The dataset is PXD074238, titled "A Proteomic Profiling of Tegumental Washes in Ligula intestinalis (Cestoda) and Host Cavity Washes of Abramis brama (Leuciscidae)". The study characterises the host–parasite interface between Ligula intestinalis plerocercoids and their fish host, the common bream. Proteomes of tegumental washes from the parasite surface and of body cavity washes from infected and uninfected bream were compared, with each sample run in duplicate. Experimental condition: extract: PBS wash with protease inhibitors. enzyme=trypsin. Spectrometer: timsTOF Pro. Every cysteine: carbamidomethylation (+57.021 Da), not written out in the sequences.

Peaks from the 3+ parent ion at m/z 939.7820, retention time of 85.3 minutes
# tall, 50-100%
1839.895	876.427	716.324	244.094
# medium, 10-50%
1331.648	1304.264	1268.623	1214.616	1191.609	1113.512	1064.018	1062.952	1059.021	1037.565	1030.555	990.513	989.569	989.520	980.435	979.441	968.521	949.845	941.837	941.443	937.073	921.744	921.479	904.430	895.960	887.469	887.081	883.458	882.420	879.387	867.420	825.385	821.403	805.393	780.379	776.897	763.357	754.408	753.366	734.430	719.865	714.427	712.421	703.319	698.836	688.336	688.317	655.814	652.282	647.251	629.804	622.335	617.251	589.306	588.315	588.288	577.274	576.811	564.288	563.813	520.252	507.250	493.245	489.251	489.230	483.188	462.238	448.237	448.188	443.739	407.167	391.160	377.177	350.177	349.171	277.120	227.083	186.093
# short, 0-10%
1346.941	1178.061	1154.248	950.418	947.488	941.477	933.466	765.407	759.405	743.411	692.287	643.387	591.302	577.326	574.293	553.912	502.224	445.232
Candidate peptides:
  DQFPEVYVPTVFENYIADIEVDSK - high
PTMs: none
Chemical formula: C130H189N27O43
Calculated mass: 2816.3433 Da
Explained intensity: 32%
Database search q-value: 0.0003
Neutral mass: 2816.324 Da
Stretches of unproven order: D1-Q2, P4-E5, P9-T10, V11-Y15, D18-I19, D22-K24
Explained peaks: b2 244.094; y3 349.171; b3 391.160; y4 448.237; internal PEVY 489.230; internal QFPE 502.224; y5 577.274; b5 617.251; b6 716.324; y13-NH3²⁺ 763.357; y7 805.393; y14²⁺ 821.403; y8 876.427; b7 879.387; y9 989.520; y16 1839.895